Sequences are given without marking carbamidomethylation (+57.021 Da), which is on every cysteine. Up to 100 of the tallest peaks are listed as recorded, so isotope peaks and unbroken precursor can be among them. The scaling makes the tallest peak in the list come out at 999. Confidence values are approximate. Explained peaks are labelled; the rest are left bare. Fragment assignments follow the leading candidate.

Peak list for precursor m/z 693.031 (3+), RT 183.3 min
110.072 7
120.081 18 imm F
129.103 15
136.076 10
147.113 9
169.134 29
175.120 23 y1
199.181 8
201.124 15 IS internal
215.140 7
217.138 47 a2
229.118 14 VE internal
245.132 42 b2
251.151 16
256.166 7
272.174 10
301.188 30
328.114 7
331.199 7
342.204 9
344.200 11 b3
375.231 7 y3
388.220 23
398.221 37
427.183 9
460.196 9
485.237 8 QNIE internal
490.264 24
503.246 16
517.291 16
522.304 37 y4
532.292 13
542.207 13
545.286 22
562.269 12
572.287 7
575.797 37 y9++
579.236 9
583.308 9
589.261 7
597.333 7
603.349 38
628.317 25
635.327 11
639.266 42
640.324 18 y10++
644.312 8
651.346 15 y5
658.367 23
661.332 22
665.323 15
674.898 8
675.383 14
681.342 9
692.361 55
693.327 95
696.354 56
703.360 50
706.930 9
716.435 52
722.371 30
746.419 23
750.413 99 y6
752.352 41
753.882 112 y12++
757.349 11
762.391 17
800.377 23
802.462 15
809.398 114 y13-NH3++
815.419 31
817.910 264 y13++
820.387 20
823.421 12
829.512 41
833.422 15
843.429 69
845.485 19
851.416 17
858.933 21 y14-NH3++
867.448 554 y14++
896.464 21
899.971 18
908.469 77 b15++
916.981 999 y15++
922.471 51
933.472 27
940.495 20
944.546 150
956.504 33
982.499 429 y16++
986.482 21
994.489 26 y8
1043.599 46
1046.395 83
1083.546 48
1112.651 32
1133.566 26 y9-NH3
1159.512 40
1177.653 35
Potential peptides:
  IMVVQNIEREDVEFISR, secure
PTMs: none; Bond coverage: 14 of 16; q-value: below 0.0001; Precursor neutral mass: 2076.071 Da

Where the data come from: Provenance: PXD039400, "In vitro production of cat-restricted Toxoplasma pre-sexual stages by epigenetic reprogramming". Organisms in this study: Homo sapiens and Toxoplasma gondii RH. Digestion enzyme: trypsin. For these measurements the instrument was Q Exactive HF.